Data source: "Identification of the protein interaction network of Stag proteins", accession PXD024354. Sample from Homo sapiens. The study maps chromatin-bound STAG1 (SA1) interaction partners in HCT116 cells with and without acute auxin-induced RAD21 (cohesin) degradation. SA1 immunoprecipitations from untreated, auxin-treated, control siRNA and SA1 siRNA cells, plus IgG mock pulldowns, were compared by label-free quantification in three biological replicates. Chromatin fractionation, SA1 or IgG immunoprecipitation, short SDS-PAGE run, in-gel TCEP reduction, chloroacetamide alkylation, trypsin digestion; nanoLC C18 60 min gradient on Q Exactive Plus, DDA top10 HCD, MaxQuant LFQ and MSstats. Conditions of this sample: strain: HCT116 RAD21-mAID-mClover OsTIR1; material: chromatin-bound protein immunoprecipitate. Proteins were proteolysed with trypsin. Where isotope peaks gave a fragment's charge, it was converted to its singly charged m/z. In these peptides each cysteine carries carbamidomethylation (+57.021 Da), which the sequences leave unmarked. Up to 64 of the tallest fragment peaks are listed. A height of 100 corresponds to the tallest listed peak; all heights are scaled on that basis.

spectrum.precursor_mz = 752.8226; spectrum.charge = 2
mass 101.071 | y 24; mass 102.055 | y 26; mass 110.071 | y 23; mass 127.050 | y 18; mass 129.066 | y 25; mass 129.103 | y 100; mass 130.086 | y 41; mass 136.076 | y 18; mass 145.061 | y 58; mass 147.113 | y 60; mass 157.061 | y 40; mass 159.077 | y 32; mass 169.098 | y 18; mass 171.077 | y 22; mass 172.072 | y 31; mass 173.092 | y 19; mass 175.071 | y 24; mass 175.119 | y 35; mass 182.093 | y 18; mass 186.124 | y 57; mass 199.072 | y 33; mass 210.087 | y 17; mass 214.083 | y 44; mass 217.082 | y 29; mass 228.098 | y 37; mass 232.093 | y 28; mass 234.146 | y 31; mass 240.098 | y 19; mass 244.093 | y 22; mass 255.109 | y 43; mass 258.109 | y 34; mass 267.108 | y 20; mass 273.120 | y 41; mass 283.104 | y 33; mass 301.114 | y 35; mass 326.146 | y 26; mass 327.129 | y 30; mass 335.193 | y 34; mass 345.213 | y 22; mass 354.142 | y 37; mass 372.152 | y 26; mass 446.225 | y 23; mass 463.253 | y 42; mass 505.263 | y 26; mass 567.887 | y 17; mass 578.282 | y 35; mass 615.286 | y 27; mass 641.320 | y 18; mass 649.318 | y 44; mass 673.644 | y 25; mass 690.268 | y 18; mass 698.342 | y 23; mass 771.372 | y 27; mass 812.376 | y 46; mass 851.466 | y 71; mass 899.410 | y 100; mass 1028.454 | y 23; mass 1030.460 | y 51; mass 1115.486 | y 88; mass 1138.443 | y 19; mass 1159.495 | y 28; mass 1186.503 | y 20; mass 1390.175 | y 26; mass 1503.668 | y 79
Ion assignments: y1 +K at 147.113; y2 +S at 234.146; y3 +T at 335.193; y4 +Q at 463.253; y5 +D at 578.282; y6 +A at 649.318; y7 +Y at 812.376; y8 +S at 899.410; y9 +E at 1028.454; y10 +S at 1115.486; b2 +SG at 145.061; b3 +S at 232.093; y1-H2O at 129.103; y1-NH3 at 130.086; y4-NH3 at 446.225; b2-H2O at 127.050; b3-H2O at 214.083; b4-H2O at 301.114; b5-H2O at 372.152; immonium Q at 101.071; immonium E at 102.055; immonium Y at 136.076
What it could be:
1) SGSSASESYADQTSK | confident, 99%
Modified residues: none; Molecular formula: C59H93N17O29; Precursor mass error: -1.2 ppm; Matched intensity: 43%; Observed mass: 1503.631 Da; Residues the ladder does not order: S1-G2, S4-A5